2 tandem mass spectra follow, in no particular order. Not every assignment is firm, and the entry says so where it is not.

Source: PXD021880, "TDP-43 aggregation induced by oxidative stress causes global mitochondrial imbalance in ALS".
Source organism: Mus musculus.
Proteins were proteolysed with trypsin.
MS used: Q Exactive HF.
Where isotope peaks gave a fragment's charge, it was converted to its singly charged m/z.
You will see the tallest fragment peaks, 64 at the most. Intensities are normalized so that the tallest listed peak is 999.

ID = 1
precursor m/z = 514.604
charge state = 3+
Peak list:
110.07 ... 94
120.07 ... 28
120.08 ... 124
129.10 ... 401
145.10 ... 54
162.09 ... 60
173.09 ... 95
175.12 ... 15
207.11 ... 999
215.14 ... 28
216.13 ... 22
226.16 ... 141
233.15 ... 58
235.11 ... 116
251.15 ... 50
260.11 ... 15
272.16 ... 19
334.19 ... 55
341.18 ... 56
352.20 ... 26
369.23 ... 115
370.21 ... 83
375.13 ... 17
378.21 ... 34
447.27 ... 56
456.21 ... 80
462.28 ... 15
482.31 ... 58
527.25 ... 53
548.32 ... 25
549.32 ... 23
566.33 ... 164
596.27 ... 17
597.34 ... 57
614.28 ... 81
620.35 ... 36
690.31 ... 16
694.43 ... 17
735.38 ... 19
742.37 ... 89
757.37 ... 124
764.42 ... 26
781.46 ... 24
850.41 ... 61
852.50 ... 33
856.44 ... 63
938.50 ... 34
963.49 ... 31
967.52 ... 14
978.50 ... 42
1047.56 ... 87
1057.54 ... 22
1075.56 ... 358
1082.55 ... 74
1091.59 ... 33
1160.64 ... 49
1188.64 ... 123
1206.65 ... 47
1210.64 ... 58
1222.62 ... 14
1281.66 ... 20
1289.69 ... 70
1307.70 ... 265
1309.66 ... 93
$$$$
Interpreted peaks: 120.07: y1 | 233.15: y2 | 370.21: y3 | 566.33: y5 | 694.43: y6 | 781.46: y7 | 852.50: y8 | 967.52: y9 | 1082.55: y10 | 1210.64: y11 | 1307.70: y12 | 235.11: b2 | 690.31: b6 | 1309.66: b12 | 215.14: y2-H2O | 352.20: y3-H2O | 548.32: y5-H2O | 1289.69: y12-H2O | 207.11: a2 | 1281.66: a12 | 216.13: internal-SK | 226.16: internal-PK | 251.15: internal-HL | 334.19: internal-PVH | 341.18: internal-PKD | 447.27: internal-PVHL | 456.21: internal-PKDD | 462.28: internal-KPVH | 527.25: internal-PKDDA | 614.28: internal-PKDDAS | 110.07: H immonium | 120.08: F immonium
Top candidate: SFPKDDASKPVHLT (0.99)

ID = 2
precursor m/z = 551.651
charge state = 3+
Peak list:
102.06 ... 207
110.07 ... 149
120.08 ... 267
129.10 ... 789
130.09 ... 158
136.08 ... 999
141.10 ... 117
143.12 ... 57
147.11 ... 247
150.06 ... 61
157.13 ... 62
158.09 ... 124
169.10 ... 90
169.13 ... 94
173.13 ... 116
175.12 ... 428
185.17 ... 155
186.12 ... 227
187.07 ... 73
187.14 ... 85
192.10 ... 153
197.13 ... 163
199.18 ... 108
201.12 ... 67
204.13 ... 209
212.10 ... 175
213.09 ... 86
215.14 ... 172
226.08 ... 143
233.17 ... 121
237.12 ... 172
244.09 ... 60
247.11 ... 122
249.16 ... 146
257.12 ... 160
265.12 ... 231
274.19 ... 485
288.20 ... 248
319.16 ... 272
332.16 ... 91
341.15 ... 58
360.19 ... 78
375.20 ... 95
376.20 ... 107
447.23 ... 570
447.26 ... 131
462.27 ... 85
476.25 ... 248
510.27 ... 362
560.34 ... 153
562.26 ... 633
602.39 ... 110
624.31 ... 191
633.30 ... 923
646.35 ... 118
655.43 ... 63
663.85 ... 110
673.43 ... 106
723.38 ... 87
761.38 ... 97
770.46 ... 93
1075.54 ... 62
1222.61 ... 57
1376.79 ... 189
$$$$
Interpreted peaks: 147.11: y1 | 204.13: y2 | 319.16: y3 | 447.26: y4 | 560.34: y5 | 673.43: y6 | 1376.79: y12 | 462.27: b3 | 129.10: y1-H2O | 130.09: y1-NH3 | 186.12: y2-H2O | 249.16: a2 | 136.08: Y immonium
Top candidate: IYK[+57.0215]IGQGYLIKDGK (0.50); or [+57.0215]-IYKIGQGYLIKDGK (0.35)
The site of the modification is ambiguous.